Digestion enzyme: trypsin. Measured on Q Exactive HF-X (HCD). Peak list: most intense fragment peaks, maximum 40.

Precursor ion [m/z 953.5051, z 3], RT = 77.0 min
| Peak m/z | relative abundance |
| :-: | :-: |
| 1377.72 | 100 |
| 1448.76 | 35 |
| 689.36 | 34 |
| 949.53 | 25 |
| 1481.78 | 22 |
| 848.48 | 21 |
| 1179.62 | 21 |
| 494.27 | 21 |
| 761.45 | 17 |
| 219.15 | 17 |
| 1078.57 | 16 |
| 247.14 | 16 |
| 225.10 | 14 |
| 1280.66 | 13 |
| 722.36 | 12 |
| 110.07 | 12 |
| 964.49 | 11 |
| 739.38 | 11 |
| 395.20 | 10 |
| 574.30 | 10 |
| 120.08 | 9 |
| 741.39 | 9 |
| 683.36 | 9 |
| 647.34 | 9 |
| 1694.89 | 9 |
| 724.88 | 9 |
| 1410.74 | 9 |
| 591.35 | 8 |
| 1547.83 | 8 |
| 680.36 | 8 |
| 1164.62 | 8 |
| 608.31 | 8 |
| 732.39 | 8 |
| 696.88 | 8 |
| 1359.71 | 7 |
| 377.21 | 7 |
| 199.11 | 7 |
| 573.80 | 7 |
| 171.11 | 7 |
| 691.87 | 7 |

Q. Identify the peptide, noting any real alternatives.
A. HSGLVNNK(gg)TVFVAPTTETSGLTLTTR (99%)

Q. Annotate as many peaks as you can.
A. {"377.21": "y3+", "591.35": "y5+", "761.45": "y7+", "848.48": "y8+", "949.53": "y9+", "1078.57": "y10+", "1179.62": "y11+", "1280.66": "y12+", "1377.72": "y13+", "689.36": "y13++", "1448.76": "y14+", "724.88": "y14++", "1547.83": "y15+", "1694.89": "y16+", "225.10": "b2+", "395.20": "b4+", "494.27": "b5+", "608.31": "b6+", "722.36": "b7+", "964.49": "b8+", "1164.62": "b10+", "1410.74": "b12+", "1481.78": "b13+", "741.39": "b13++", "1359.71": "y13-H2O+", "680.36": "y13-H2O++", "573.80": "b10-H2O++", "647.34": "b11-H2O++", "696.88": "b12-H2O++", "732.39": "b13-H2O++", "171.11": "internal GL", "199.11": "internal PT", "219.15": "internal VF-CO", "247.14": "internal VF", "110.07": "immonium H", "120.08": "immonium F", "574.30": "b10-H2O++ isotope"}